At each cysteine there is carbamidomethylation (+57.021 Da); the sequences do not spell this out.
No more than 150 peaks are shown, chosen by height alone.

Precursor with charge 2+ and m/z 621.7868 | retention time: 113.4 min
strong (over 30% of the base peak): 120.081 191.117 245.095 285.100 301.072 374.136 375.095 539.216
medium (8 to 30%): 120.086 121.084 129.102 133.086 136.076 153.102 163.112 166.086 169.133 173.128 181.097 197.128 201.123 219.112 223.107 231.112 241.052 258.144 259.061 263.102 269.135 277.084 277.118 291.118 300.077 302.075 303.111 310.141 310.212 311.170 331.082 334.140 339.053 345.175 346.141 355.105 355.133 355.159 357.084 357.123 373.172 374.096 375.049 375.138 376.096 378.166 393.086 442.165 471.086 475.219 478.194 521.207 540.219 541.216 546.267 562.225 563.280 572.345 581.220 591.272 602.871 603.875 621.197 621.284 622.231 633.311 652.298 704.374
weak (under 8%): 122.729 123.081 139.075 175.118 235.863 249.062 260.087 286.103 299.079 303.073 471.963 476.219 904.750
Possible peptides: {"AFDSGIIPM[+15.9949]EF": "very high, 99%"}
Mods: oxidation on M9
Formula: C57H83N11O18S
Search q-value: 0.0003
Protein: ATP-citrate synthase (ACLY, P53396)
Organism: Homo sapiens
Neutral mass: 1241.559 Da
Peptide ends: one end was not made by the enzyme
Matched peaks: 539.216 = y4, 120.081 = immonium F, 191.117 = a2, 374.136 = int(PM[+15.9949]E), 166.086 = y1, 540.219 = y4 13C, 475.219 = y4-CH4SO, 442.165 = y3, 375.138 = int(PM[+15.9949]E) 13C, 219.112 = b2, 277.118 = y2-H2O, 591.272 = b6, 258.144 = int(SGI), 478.194 = b5, 563.280 = a6, 521.207 = y4-H2O, 652.298 = y5, 373.172 = int(DSGI), 121.084 = immonium F 13C, 334.140 = b3, 378.166 = y3-CH4SO, 260.087 = int(DSG), 476.219 = y4-CH4SO 13C

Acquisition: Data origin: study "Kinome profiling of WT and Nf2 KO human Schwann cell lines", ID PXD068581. This one is from Homo sapiens. Recorded for this sample: strain: hTERT ipn02.3 2lambda Schwann cell line; material: cultured Schwann cells; genotype: NF2 knockout; clone: NF2 knockout clone 3; medium: DMEM with 10% fetal bovine serum; extract: multiplexed kinase inhibitor bead (MIB) enrichment. Digestion: trypsin. Recorded with HCD fragmentation (instrument: Q Exactive HF).